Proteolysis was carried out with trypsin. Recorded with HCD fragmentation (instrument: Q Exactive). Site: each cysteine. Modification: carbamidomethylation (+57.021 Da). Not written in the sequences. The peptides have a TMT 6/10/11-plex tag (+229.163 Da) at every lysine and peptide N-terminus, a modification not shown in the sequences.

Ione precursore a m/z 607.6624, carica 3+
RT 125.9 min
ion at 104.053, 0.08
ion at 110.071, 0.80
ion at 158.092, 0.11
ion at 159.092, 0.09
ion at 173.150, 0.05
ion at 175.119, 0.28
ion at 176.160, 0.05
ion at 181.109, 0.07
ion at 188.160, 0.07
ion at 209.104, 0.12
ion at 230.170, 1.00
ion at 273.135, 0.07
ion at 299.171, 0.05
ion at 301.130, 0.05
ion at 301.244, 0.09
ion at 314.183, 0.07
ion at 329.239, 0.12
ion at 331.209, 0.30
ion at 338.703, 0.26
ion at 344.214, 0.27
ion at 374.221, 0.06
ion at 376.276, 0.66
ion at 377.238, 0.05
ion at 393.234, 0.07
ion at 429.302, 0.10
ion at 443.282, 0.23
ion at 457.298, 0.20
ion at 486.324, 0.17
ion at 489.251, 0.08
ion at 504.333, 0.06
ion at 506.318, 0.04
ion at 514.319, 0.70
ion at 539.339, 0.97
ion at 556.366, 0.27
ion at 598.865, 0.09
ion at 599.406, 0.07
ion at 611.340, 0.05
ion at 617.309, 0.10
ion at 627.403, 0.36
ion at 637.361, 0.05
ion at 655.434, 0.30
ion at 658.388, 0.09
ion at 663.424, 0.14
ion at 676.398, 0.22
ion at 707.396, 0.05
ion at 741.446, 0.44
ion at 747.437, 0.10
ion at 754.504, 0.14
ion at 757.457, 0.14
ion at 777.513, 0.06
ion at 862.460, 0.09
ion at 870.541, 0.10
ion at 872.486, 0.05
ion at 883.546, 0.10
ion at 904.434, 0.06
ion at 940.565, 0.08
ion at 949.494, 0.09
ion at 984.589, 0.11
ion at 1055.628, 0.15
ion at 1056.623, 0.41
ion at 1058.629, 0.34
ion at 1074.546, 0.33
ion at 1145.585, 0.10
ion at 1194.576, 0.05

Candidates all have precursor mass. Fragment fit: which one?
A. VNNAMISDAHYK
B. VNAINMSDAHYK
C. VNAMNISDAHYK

Pick B, VNAINMSDAHYK.

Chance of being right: 99%
Identified fragments: {"y(1)": 376.276, "y(2)": 539.339, "y(3)": 676.398, "y(3)++": 338.703, "y(4)": 747.437, "y(4)++": 374.221, "y(5)": 862.460, "y(6)": 949.494, "y(8)": 1194.576, "b(1)": 329.239, "b(2)": 443.282, "b(3)": 514.319, "b(4)": 627.403, "b(5)": 741.446, "b(6)": 872.486, "b(8)": 1074.546, "b(9)": 1145.585, "y(3)-H2O": 658.388, "a(1)": 301.244, "a(3)": 486.324, "a(4)": 599.406, "internal AH-CO": 181.109, "internal AH": 209.104, "internal HY-CO": 273.135, "internal NAI": 299.171, "internal HY": 301.130, "imm. M": 104.053, "imm. H": 110.071, "whole tag": 230.170}
Further peaks fit a co-eluting peptide: GSDQWTHISTVK/3 at m/z 606.33, with b(3) 489.251, b(4) 617.309, y(4) 663.424, b(6) 904.434